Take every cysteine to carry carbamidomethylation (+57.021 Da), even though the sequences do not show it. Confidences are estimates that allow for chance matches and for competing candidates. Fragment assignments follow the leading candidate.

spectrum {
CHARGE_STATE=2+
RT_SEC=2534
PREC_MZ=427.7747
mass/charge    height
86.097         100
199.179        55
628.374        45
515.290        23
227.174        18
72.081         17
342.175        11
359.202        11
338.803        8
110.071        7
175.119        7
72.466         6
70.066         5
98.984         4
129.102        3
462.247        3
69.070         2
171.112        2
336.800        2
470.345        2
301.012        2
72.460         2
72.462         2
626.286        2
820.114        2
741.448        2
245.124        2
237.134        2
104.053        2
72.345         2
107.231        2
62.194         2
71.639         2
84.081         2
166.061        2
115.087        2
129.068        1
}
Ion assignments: 175.119 y1 +R | 359.202 y3 +PS | 515.290 y5 +GV | 628.374 y6 +I | 227.174 b2 +II | 245.124 y2-NH3 | 342.175 y3-NH3 | 199.179 a2 | 171.112 internal IG | 70.066 imm. P | 72.081 imm. V | 86.097 imm. L/I
Proposed peptide: IIIGVPSR
Reliability: confident
Molecular formula: C39H71N11O10 | Precursor error: -4.3 ppm | Matched intensity: 82% | Cleavages seen: 4 of 7 | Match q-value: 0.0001 | Protein match: Cell shape-determining protein MreB (mreB, A0A0K2G8L5) | Position in protein: 107-114 | Species: Nitrospira moscoviensis | Stretches of unproven order: G4-V5, P6-S7

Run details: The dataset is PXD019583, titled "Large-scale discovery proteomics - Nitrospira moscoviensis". Organism: Nitrospira moscoviensis. Conditions of this sample: run type: fraction series; strain: M-1; genome: NZ_CP011801.1; material: cells; medium: NOB mineral salts medium with nitrite; setting: membrane bioreactor, steady state; extract: soluble protein fraction, high pH reversed-phase fractionated; fraction: high pH fraction 7. The enzyme used for digestion was trypsin. Recorded on Q Exactive.